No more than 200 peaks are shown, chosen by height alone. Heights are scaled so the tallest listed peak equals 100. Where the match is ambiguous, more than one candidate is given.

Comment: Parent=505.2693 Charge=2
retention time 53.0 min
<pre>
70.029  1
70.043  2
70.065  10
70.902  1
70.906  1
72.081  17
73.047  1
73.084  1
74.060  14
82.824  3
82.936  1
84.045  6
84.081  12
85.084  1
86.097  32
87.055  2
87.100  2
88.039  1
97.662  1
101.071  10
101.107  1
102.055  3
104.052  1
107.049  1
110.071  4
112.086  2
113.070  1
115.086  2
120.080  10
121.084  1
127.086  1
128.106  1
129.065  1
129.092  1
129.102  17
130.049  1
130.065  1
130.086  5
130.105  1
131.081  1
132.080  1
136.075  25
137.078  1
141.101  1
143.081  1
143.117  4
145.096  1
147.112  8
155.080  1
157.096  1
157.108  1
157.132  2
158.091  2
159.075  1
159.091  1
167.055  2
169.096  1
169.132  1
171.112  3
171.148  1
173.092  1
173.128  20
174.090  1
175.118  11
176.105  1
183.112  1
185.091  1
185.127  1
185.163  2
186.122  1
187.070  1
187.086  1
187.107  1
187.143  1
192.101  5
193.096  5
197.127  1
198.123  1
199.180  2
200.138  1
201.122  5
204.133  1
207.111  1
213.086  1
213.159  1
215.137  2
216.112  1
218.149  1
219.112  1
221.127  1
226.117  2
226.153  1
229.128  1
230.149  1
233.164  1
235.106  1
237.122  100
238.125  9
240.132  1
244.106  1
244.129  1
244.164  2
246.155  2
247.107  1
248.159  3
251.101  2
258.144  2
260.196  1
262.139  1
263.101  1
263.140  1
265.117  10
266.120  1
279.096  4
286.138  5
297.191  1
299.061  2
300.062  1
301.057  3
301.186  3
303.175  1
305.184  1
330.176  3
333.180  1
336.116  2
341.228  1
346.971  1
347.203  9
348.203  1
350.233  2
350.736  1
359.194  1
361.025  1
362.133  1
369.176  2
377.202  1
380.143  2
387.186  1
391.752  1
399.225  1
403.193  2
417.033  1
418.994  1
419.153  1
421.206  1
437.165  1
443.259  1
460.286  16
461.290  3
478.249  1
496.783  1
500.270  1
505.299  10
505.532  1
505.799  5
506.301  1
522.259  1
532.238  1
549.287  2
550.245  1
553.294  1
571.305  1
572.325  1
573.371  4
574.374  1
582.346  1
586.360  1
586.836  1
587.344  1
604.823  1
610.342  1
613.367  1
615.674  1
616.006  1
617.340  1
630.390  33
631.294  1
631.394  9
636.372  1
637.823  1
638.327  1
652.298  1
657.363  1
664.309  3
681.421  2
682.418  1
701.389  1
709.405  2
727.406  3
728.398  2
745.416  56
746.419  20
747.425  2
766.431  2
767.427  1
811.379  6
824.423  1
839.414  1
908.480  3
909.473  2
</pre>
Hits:
- TYN[Deamidated]GLITAR (0.99)
PTMs: deamidation on N3 | Chemical formula: C44H72N12O15 | Calculated mass: 1008.5240 Da | Precursor error: +0.0 ppm | Bond coverage: 8 of 8 | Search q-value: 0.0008
Peak identities:
ion	m/z
y1	175.118
y2	246.155
y3	347.203
y4	460.286
y5	573.371
y6	630.390
y7	745.416
y8	908.480
b2	265.117
b3	380.143
b4	437.165
b5	550.245
y1-H2O	157.108
y1-NH3	158.091
y2-NH3	229.128
y3-NH3	330.176
y4-NH3	443.259
y6-NH3	613.367
y7-H2O	727.406
b2-H2O	247.107
b3-H2O	362.133
b4-H2O	419.153
b5-H2O	532.238
a1	74.060
a2	237.122
int GL-CO	143.117
int TA-CO	145.096
int TA-H2O	155.080
int GL	171.112
int TA	173.092
int IT-CO	187.143
int IT-H2O	197.127
int IT	215.137
int YN[Deamidated]-CO	251.101
int YN[Deamidated]	279.096
int N[Deamidated]GL	286.138
int YN[Deamidated]G	336.116
imm L/I	86.097
imm R-NH3	112.086
imm Y	136.075
imm L/I 13C	87.100
imm Y 13C	137.078
a2 13C	238.125
b2 13C	266.120
y3 13C	348.203
y4 13C	461.290
y5 13C	574.374
y6 13C	631.394
y7 13C	746.419
y7 13C2	747.425

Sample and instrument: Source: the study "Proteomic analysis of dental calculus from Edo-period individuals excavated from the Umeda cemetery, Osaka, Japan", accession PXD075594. Conditions of this sample: organism: Homo sapiens; material: dental calculus (archaeological). The digest was prepared with trypsin. The peptide ions were fragmented by HCD; the mass spectrometer was Q Exactive Plus.